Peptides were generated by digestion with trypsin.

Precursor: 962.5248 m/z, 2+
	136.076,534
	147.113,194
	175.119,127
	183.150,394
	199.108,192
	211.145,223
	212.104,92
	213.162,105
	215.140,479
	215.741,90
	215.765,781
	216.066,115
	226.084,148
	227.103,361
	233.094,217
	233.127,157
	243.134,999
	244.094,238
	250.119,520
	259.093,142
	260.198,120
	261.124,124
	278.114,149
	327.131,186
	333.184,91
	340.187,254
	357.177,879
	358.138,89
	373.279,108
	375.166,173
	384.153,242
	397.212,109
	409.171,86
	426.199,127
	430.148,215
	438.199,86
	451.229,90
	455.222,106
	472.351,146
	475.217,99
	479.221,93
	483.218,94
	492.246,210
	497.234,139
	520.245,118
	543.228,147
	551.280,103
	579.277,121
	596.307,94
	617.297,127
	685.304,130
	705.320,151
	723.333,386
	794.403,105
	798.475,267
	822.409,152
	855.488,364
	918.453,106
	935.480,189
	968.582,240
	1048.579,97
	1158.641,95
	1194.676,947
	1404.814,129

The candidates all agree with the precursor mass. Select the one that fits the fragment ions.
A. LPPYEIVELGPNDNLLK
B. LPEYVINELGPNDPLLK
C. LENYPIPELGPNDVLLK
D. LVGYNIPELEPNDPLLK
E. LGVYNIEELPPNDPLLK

C, LENYPIPELGPNDVLLK. Looking at matched b and y ions, we get 4 for A, 5 for B, 13 for C, 4 for D and 4 for E.

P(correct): 99%
Ions assigned:
mz,ion
147.113,y1+
260.198,y2+
373.279,y3+
472.351,y4+
798.475,y7+
855.488,y8+
968.582,y9+
1194.676,y11+
1404.814,y13+
243.134,b2+
357.177,b3+
520.245,b4+
617.297,b5+
215.140,a2+
492.246,a4+
327.131,int. PND
340.187,int. IPE
375.166,int. NYP
384.153,int. GPND
397.212,int. PELG
426.199,int. PNDV
136.076,imm Y